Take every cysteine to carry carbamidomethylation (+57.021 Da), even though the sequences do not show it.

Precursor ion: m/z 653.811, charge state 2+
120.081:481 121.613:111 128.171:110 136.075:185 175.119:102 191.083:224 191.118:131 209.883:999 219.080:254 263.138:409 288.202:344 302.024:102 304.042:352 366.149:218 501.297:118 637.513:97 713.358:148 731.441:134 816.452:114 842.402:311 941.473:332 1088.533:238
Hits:
1. M[Oxidation]AFVEFYDLR | 0.99
Formula: C61H87N13O17S
Theoretical neutral mass: 1305.6064 Da
Bonds covered: 6 of 9
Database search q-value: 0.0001
From protein: RNA recognition motif-containing protein (TGME49_223930, A0A125YNA1)
Organism: Toxoplasma gondii
Observed mass: 1305.607 Da
Residues whose order the peaks leave open: M1-A2, F6-D8
Identified fragments:
120.081 481 imm(F)
121.613 111 n/a
128.171 110 n/a
136.075 185 imm(Y)
175.119 102 y1
191.083 224 a2
191.118 131 n/a
209.883 999 n/a
219.080 254 b2
263.138 409 n/a
288.202 344 y2
302.024 102 n/a
304.042 352 n/a
366.149 218 b3
501.297 118 n/a
637.513 97 n/a
713.358 148 y5
731.441 134 n/a
816.452 114 n/a
842.402 311 y6
941.473 332 y7
1088.533 238 y8

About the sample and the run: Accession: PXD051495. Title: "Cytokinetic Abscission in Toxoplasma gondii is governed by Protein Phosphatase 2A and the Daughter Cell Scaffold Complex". The sample was prepared from Toxoplasma gondii. For digestion, trypsin was used. Instrument | Q Exactive HF.